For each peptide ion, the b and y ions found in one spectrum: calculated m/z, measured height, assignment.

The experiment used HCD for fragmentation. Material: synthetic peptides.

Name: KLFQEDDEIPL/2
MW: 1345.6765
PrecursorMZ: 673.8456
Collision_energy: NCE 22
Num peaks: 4
229.155 100 y2
608.298 2 b10(2+)
1005.452 6 b8
1118.536 81 b9

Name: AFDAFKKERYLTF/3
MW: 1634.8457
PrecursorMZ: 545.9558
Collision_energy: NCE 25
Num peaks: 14
166.086 29 y1
219.113 12 b2
267.134 5 y2
334.140 5 b3
405.177 1 b4
542.811 3 y8(2+)
616.345 6 y9(2+)
651.864 14 y10(2+)
685.367 8 b11(2+)
709.377 100 y11(2+)
735.891 21 b12(2+)
782.912 20 y12(2+)
828.425 2 y6
956.520 2 y7

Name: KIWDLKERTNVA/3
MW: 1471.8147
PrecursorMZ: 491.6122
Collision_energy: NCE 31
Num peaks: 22
189.123 13 y2
242.186 15 b2
409.230 25 y7(2+)
428.266 4 b3
457.261 6 b7(2+)
465.772 90 y8(2+)
523.285 13 y9(2+)
535.311 3 b8(2+)
543.293 83 b4
560.315 18 y5
585.835 4 b9(2+)
616.325 72 y10(2+)
642.857 100 b10(2+)
656.377 10 b5
672.867 51 y11(2+)
689.358 94 y6
692.391 15 b11(2+)
817.453 34 y7
913.514 3 b7
930.537 13 y8
1045.564 23 y9
1231.643 1 y10

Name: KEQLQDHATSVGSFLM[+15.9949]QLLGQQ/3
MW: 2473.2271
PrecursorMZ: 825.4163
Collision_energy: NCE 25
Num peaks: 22
147.076 100 y1
275.135 12 y2
332.156 35 y3
445.241 19 y4
526.262 7 b9(2+)
558.325 7 y5
569.778 5 b10(2+)
647.823 7 b12(2+)
686.383 9 y6
691.339 9 b13(2+)
742.373 7 b6
764.873 9 b14(2+)
821.415 26 b15(2+)
833.419 5 y7
894.933 23 b16(2+)
950.469 9 b8
958.962 37 b17(2+)
1015.504 70 b18(2+)
1072.046 91 b19(2+)
1100.557 26 b20(2+)
1164.586 51 b21(2+)
1237.625 5 y11

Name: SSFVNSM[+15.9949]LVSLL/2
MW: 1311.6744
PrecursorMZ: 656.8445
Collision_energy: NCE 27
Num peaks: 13
132.102 82 y1
175.071 20 b2
245.186 100 y2
322.140 54 b3
332.218 48 y3
421.208 36 b4
535.251 32 b5
544.370 10 y5
622.283 9 b6
769.319 40 b7
882.403 72 b8
981.471 47 b9
1068.503 44 b10

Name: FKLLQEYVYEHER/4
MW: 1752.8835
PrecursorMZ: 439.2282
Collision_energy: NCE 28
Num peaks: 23
175.119 15 y1
221.114 15 y3(2+)
276.171 15 b2
285.635 2 y4(2+)
304.162 13 y2
315.702 3 b5(2+)
332.491 6 y7(3+)
367.167 54 y5(2+)
389.255 21 b3
416.701 47 y6(2+)
441.220 36 y3
498.233 43 y7(2+)
502.339 12 b4
536.279 11 y12(3+)
562.754 25 y8(2+)
570.263 50 y4
626.783 2 y9(2+)
630.397 2 b5
683.325 2 y10(2+)
733.326 100 y5
759.440 5 b6
832.395 22 y6
995.458 5 y7